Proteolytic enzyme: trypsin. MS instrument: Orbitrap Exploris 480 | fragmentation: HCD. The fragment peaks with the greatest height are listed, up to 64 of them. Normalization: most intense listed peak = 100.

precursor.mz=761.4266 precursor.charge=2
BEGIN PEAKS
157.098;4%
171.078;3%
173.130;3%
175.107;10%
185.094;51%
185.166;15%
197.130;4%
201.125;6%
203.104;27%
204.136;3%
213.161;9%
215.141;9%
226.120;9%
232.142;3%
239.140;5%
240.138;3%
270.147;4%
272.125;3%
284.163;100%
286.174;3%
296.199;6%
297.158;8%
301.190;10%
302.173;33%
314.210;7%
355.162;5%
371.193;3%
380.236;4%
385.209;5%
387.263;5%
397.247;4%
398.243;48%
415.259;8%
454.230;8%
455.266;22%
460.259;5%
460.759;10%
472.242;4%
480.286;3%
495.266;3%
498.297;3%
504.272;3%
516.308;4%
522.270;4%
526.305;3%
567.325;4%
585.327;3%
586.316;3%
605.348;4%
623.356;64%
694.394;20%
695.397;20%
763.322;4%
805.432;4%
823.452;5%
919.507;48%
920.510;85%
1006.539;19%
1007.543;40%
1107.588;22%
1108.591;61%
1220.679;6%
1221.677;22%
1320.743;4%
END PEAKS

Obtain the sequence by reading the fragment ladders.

The 2+ precursor at m/z 761.4266 corresponds to a neutral mass of 1520.839 Da.

y fragments, read from the C-terminus, starting with one water and one proton (19.018):
y2 204.136: +185.118 = perhaps G + K (order unknown)
y3 301.190: +97.054 = P
y4 398.243: +97.053 = P
y5 455.266: +57.023 = G
y6 526.305: +71.039 = A
y7 623.356: +97.051 = P
y8 694.394: +71.038 = A
y10 919.507: +225.113 = perhaps P + Q (order unknown)
y11 1006.539: +87.032 = S
y12 1107.588: +101.049 = T
y13 1220.679: +113.091 = L/I
Whole peptide (MH+) minus the last y ion: 301.17 = a gap of unknown composition

b ions: N-terminus first, starting mass one proton (1.007):
b2 203.104: +202.097 = perhaps A + M, or T + T (order unknown)
b3 302.173: +99.069 = V
b4 415.259: +113.086 = L/I
b5 516.308: +101.049 = T

The steps fix [202.097 Da]VLTS[225.113 Da]APAGPP[185.118 Da], where a mass stands for residues that they leave open. Any L could be I.

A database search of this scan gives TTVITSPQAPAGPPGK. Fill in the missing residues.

Gap 202.097 -> TT (202.095)
Gap 225.113 -> PQ (225.111)
Gap 185.118 -> GK (185.116)
Its calculated mass is 1520.820 Da, and the precursor gives 1520.839.

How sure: highly likely
What each peak is: internal TV-CO = 173.130 | a2+ = 175.107 | b2-H2O+ = 185.094 | internal VI-CO = 185.166 | internal IT-H2O = 197.130 | internal TV = 201.125 | b2+ = 203.104 | y2+ = 204.136 | internal VI = 213.161 | internal IT = 215.141 | internal PQ = 226.120 | internal APA = 240.138 | b3-H2O+ = 284.163 | internal TVI-H2O = 296.199 | internal PQA = 297.158 | y3+ = 301.190 | b3+ = 302.173 | internal TVI = 314.210 | y4-H2O+ = 380.236 | a4+ = 387.263 | b4-H2O+ = 397.247 | y4+ = 398.243 | b4+ = 415.259 | y5+ = 455.266 | y10++ = 460.259 | b5-H2O+ = 498.297 | b5+ = 516.308 | internal PQAPAG = 522.270 | y6+ = 526.305 | b6-H2O+ = 585.327 | y7+ = 623.356 | y8+ = 694.394 | y9-NH3+ = 805.432 | y10+ = 919.507 | y11+ = 1006.539 | y12+ = 1107.588 | y13+ = 1220.679